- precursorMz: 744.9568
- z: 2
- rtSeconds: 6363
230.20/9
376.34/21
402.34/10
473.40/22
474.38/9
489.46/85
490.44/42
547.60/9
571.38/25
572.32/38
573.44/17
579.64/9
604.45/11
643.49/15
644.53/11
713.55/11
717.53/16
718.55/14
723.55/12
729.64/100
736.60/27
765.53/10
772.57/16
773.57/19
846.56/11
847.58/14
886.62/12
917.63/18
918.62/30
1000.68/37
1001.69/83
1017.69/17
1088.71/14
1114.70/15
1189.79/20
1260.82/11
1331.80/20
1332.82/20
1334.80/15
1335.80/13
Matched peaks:
- y1, 376.34
- y2, 489.46
- y3, 604.45
- y4, 717.53
- y5, 846.56
- y6, 917.63
- b2, 402.34
- b3, 473.40
- b4, 572.32
- b5, 643.49
- b6, 772.57
- b8, 1000.68
- b3 M+1, 474.38
- b4 M+1, 573.44
Candidate sequences: {"(tmt)-ATAVAELDLK(tmt)": "99%"}
Modified residues: a TMT 6/10/11-plex tag on the N-terminus and a TMT 6/10/11-plex tag on K10
Chemical formula: C61[13C]8H119N13[15N]2O20
Monoisotopic mass: 1487.8965 Da
Matched intensity: 36%
Protein: Ras GTPase-activating protein 2 (RASA2, Q15283)
Position in protein: 378-387
Species: Homo sapiens
Measured neutral mass: 1487.899 Da
Specificity: one end was not made by the enzyme
Order not fixed by the main ion series: A1-T2

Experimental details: Organism of origin: Homo sapiens. Conditions of this sample: run type: fraction series; strain: Jurkat; material: cells; health: T-cell acute lymphoblastic leukemia cell line; time: 4 hours; tmt channels: vehicle (DMSO) x3, ALV1 1 µM, ALV2 1 µM; fraction: 8. Proteolysis: trypsin. Fragmentation: CID; instrument: Orbitrap Fusion Lumos. Fragments were measured at unit resolution, so match them within 0.5 m/z.